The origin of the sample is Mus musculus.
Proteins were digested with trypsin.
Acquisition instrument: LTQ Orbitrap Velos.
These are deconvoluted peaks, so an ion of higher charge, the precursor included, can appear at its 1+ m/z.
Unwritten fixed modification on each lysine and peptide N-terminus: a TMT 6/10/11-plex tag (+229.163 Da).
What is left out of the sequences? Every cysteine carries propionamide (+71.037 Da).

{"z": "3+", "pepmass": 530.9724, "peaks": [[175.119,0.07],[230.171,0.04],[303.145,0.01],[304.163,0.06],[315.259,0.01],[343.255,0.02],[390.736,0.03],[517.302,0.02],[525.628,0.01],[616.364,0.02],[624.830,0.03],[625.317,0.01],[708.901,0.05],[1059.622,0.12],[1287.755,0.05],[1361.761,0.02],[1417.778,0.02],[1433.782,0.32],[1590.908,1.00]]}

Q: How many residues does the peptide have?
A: A total of 9 residues.

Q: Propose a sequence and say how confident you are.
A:
  ICVQGKEER (99%)

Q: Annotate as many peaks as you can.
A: y1 (175.119); cleaved tag (230.171); y2 (304.163); a1 (315.259); b1 (343.255); b2 (517.302); b3 (616.364); y8++ (624.830); b8++ (708.901); b7 (1287.755); p (1590.908)